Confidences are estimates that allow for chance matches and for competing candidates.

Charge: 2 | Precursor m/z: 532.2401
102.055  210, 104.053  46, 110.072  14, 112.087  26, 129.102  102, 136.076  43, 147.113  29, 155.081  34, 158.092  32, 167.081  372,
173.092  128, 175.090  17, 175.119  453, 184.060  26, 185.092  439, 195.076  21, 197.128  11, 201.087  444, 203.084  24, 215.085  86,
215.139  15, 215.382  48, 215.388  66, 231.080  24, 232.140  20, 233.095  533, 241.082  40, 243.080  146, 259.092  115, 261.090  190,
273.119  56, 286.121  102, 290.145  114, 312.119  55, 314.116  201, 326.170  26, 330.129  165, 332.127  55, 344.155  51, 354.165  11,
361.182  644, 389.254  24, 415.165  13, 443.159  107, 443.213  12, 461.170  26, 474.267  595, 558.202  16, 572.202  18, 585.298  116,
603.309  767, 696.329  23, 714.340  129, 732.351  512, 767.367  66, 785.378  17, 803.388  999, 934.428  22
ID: EMAEEIADR
Match probability: 0.99
Formula: C42H70N12O18S
Matched intensity: 81%
From protein: Membrane-associated protein slr1513 (slr1513, P73954)
Measured neutral mass: 1062.466 Da
Identified fragments:
mz,ion
102.055,a1
104.053,imm M
112.087,imm R-NH3
158.092,y1-NH3
173.092,internal AE-CO
175.090,internal MA-CO
175.119,y1
201.087,internal AE
203.084,internal MA
233.095,a2
241.082,internal EE-H2O
243.080,b2-H2O
259.092,internal EE
261.090,b2
273.119,y2-NH3
290.145,y2
312.119,internal AEE-H2O
314.116,b3-H2O
330.129,internal AEE
332.127,b3
344.155,y3-NH3
361.182,y3
443.159,b4-H2O
443.213,internal AEEI
461.170,b4
474.267,y4
572.202,b5-H2O
585.298,y5-H2O
603.309,y5
714.340,y6-H2O
732.351,y6
785.378,y7-H2O
803.388,y7
934.428,y8

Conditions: Sample: Synechocystis sp. PCC 6803. High-density culture, rhamnose induction 24 h, bead lysis, DDM solubilisation, anti-FLAG M2 co-IP, FLAG peptide elution; Lys-C/trypsin digestion, StageTip cleanup; EASY-nLC 1200 C18 36 min gradient, Q Exactive HF DDA top7 HCD. Sample conditions: strain: PCC 6803 wild type; material: cells; genotype: wild type carrying rhamnose-inducible FLAG-tagged protein plasmid; medium: CD medium, high-density cultivation; time: 24 h after rhamnose induction; extract: anti-FLAG co-immunoprecipitation eluate. Cleaved with trypsin. Mass spectrometer used: Q Exactive HF. Peaks come from MaxQuant's processed lists, in which most multiply charged fragments are given as 1+.